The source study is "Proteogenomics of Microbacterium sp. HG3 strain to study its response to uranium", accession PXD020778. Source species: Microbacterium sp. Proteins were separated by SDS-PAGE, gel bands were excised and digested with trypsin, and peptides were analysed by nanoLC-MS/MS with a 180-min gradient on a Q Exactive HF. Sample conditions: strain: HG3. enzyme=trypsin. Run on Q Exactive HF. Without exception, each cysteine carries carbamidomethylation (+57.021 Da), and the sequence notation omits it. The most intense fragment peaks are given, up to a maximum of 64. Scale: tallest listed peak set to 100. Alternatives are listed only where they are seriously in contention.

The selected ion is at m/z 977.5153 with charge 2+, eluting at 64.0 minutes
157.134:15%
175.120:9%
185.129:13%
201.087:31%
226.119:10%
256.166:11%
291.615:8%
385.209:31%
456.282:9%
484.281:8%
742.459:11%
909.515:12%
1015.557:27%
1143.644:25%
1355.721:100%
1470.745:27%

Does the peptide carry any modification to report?
No modification to report.

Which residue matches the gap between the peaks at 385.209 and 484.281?
A residue mass of 99.068, that of valine (V), matches the observed gap of 99.072.

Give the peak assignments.
y1 +R: 175.120
y7: 742.459
y10 +SAD: 1015.557
y11 +K: 1143.644
y13 +PD: 1355.721
y14 +D: 1470.745
b2 +AL: 185.129
b3 +A: 256.166
b4 +E: 385.209
b5 +V: 484.281
a2: 157.134
a5: 456.282
internal AE: 201.087

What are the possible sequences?
ALAEVDPDKSADLLAQAAR
Certainty: firm